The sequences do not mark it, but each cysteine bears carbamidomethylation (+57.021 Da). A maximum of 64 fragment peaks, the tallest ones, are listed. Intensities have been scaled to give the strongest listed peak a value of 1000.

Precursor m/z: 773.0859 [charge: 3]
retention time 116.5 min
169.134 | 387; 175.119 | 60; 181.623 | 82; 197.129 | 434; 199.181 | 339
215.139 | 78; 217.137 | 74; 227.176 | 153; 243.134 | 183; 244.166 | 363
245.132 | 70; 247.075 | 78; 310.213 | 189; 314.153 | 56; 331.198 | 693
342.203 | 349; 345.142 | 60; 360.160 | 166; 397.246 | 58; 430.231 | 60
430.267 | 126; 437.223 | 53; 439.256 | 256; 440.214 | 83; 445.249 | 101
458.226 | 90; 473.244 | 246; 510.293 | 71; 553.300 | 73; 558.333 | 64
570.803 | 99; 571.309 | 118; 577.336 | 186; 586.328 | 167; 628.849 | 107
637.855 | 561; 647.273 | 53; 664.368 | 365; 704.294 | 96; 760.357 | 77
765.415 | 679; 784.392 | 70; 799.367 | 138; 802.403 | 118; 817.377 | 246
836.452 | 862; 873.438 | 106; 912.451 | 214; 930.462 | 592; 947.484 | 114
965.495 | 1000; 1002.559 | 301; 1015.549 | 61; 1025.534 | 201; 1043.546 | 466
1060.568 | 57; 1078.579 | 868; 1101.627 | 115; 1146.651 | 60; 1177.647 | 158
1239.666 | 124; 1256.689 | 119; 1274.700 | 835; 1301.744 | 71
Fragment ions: 244.17 = y2, 331.20 = y3, 430.27 = y4, 577.34 = y5, 664.37 = y6, 765.42 = y7, 836.45 = y8, 965.50 = y9, 1078.58 = y10, 1177.65 = y11, 1274.70 = y12, 637.86 = y12++, 227.18 = b2, 342.20 = b3, 473.24 = b4, 586.33 = b5, 802.40 = b7, 873.44 = b8, 930.46 = b9, 1043.55 = b10, 1239.67 = b12, 947.48 = y9-H2O, 1060.57 = y10-H2O, 1256.69 = y12-H2O, 628.85 = y12-H2O++, 784.39 = b7-H2O, 912.45 = b9-H2O, 1025.53 = b10-H2O, 199.18 = a2, 558.33 = a5, 1015.55 = a10, 169.13 = PV-CO internal, 197.13 = PV internal, 215.14 = IE-CO internal, 243.13 = IE internal, 247.08 = DM internal, 310.21 = LPV internal, 345.14 = SEAG internal, 360.16 = IDM internal, 439.26 = PVIE internal, 510.29 = PVIEA internal
Best hit: LIDMLSEAGLPVIEATSFVSPK
Match confidence: 99%
Monoisotopic mass: 2316.2287 Da | Precursor error: +3.1 ppm | Bonds covered: 18 of 21 | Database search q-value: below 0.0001 | Neutral mass: 2316.236 Da
Likely co-fragmented peptide: MLSLVSTLQDLIGR, 2+, precursor 773.44. Ions: 175.12 = y1, 245.13 = b2, 445.25 = b4, 1002.56 = y9, 1101.63 = y10, 1301.74 = y12

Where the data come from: Taxon: Cricetulus griseus. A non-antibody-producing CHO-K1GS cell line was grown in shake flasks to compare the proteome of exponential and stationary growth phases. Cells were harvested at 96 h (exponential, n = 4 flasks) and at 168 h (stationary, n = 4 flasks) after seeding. Experimental condition: strain: CHO-K1GS (non-antibody producing); material: cell pellet; medium: CD FortiCHO with 4 mM L-glutamine; treatment: cycloheximide before harvest; dose: 100 µg/ml for 5 min; time: 96 h (exponential phase). Protease for the digest: trypsin. Note that the data were acquired on Orbitrap Eclipse with HCD fragmentation.